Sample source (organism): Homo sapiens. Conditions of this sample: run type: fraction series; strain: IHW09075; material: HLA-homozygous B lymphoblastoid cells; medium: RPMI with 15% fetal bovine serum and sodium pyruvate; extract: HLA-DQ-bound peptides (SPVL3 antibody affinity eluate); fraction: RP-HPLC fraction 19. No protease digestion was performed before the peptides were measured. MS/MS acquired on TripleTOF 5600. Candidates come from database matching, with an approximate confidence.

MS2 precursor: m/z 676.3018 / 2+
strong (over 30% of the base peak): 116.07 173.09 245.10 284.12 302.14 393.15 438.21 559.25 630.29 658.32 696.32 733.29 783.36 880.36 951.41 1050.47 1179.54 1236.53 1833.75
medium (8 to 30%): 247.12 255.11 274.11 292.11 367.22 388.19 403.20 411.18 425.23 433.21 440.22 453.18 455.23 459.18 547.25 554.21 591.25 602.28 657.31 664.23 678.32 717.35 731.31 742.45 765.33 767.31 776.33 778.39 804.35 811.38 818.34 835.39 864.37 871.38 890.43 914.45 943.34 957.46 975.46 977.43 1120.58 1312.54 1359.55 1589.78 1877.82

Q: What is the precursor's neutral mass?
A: M = (m/z − 1.00728) × 2 = 1350.589 Da.

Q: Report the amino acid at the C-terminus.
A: The residue is proline (P).

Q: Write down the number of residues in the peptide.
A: It has 13 residues.

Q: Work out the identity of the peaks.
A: y(1)+ +P (116.07) | y(2)+ +G (173.09) | y(3)+ +E (302.14) | b(5)+ (559.25) | b(6)+ +A (630.29) | b(7)+ +C (733.29) | b(8)+ +F (880.36) | b(9)+ +A (951.41) | b(10)+ +V (1050.47) | b(11)+ +E (1179.54) | b(12)+ +G (1236.53) | y(3)-H2O+ (284.12) | a(3)+ (274.11) | a(6)+ (602.28)

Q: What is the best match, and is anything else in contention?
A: ADDKEACFAVEGP
Certainty: 98%
Alternative assignments: none

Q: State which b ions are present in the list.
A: b5, b6, b7, b8, b9, b10, b11 and b12.

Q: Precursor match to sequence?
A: Calculated m/z 676.2954 implies an error of +9.5 ppm.

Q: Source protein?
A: Albumin (ALB, P02769, Bos taurus), residues 584 to 596.